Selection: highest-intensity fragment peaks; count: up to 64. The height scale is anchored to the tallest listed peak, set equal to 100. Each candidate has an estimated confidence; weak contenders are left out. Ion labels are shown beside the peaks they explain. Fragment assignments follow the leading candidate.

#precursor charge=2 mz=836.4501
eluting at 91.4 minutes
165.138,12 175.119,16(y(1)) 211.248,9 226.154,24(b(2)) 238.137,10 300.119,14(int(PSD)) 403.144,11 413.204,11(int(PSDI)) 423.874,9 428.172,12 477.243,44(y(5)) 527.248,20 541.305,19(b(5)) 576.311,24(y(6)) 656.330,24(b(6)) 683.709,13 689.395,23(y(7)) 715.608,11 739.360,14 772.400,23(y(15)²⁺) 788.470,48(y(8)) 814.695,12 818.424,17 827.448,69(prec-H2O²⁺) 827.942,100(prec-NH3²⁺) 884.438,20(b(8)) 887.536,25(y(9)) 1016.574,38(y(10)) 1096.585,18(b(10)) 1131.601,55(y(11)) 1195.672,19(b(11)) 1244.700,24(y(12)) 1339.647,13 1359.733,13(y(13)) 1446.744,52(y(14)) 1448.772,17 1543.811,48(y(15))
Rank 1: KPSDIDEVVLVGGSTR
Estimated confidence: 0.99
Mods: none | Molecular formula: C71H122N20O26 | Calculated monoisotopic mass: 1670.8839 Da | Error: +1.0 ppm | Share of listed intensity explained: 81% | Cleavages seen: 12 of 15 | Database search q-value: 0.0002 | Protein's organism: Aquifex aeolicus | Precursor neutral mass: 1670.886 Da | Termini: one end was not made by the enzyme | Residues the ladder does not order: G12-T15

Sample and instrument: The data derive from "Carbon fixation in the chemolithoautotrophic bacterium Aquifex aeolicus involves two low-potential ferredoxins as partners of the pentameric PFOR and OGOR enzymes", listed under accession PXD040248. The sample comes from Aquifex aeolicus. Experimental condition: strain: VF5; material: cells; medium: SME mineral medium with thiosulfate under H2/CO2; time: late exponential phase; extract: total protein extract (5% SDS), S-Trap digestion. Protease used: trypsin. Which instrument and fragmentation? Q Exactive and HCD.